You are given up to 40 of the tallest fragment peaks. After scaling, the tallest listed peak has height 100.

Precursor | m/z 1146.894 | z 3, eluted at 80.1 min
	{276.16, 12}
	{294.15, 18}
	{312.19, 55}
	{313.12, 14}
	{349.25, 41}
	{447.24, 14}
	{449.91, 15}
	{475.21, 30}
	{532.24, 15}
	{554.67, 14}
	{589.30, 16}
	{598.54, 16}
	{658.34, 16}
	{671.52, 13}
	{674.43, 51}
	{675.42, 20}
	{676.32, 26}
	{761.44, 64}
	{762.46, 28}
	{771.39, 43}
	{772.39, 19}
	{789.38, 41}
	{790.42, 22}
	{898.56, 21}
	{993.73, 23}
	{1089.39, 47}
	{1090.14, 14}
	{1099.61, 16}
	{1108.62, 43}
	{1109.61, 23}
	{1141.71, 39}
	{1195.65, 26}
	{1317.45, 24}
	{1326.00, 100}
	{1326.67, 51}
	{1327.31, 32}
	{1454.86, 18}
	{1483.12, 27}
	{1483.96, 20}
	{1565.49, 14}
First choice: SSHYGGSLPNVNQIGSGLAEFQSPLHSPLDSSR, fairly high
Mods: none
Formula: C148H228N44O51
Intensity explained: 72%
Protein's organism: Homo sapiens
Precursor neutral mass: 3437.660 Da
Stretches of unproven order: S1-H3, P9-V11, N12-Q13, I14-Q22, P24-L25, P28-D30, S31-R33
Marked peaks: 349.25 y3; 674.43 y6; 761.44 y7; 898.56 y8; 449.91 y8^2; 1108.62 y10; 1195.65 y11; 1326.00 y25^2; 1483.12 y29^2; 312.19 b3; 475.21 b4; 532.24 b5; 589.30 b6; 676.32 b7; 789.38 b8; 1099.61 b11; 671.52 b13^2; 294.15 b3-H2O; 658.34 b7-H2O; 771.39 b8-H2O; 447.24 y4-NH3 or a4; 598.54 y11^2 or b12-H2O^2; 675.42 y6+i; 762.46 y7+i; 772.39 b8-H2O+i; 790.42 b8+i; 1109.61 y10+i

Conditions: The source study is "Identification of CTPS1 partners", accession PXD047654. The origin of the sample is Homo sapiens. Protein digestion was performed with trypsin. Fragment spectra were generated by HCD and measured on Orbitrap Fusion. The fragment scans are low resolution (about ±0.5 m/z).